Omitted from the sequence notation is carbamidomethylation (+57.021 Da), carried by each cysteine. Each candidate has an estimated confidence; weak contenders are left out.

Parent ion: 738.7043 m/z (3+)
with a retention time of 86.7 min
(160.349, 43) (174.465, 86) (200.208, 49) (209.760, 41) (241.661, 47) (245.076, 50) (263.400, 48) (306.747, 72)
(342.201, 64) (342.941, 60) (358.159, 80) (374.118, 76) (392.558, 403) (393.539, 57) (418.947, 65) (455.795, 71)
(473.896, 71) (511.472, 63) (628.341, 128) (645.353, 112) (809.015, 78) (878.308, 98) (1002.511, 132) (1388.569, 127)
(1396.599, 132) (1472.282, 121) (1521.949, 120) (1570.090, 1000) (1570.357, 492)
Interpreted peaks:
645.353,y5
1002.511,y8
342.201,b3
628.341,y5-NH3
Match: LIDLEAAEDEIEDIQQEIK
Certainty: 60%
Not ruled out: other - 40%
Observed mass: 2213.091 Da

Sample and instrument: Derived from Schistosoma mansoni. Sample details: material: esophageal fragment of adult worm; time: adult, 45 days after mouse infection. Proteolysis was carried out with trypsin. Instrument: Q Exactive HF.